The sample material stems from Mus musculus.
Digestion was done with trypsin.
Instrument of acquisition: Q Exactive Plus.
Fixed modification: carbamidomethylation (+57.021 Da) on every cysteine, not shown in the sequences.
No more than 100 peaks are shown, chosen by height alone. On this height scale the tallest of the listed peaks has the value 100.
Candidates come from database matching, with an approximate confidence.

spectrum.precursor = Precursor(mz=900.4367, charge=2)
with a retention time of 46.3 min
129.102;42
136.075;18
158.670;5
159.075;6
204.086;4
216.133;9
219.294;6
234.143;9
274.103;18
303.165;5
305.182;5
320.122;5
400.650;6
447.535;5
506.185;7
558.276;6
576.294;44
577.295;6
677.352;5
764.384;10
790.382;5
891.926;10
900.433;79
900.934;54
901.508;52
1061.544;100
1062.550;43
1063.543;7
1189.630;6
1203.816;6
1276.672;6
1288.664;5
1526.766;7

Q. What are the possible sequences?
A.
1. DASYSSKPSLSTPSSASK (0.99)

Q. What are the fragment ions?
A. 234.143 [y2] | 305.182 [y3] | 576.294 [y6] | 677.352 [y7] | 764.384 [y8] | 1061.544 [y11] | 1189.630 [y12] | 1276.672 [y13] | 1526.766 [y15] | 274.103 [b3] | 129.102 [y1-H2O] | 216.133 [y2-H2O] | 558.276 [y6-H2O] | 506.185 [b5-H2O] | 159.075 [a2] | 891.926 [parent-NH3²⁺] | 900.433 [parent²⁺] | 303.165 [internal-SSK] | 136.075 [immonium Y] | 577.295 [y6 13C] | 900.934 [parent²⁺ 13C] | 1062.550 [y11 13C]

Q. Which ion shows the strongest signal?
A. At m/z 1061.544: y11, corresponding to the last 11 residues (PSLSTPSSASK), charge 1+.

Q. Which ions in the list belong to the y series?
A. y2, y3, y6, y7, y8, y11, y12, y13 and y15.

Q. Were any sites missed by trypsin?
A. Missed cleavages: none.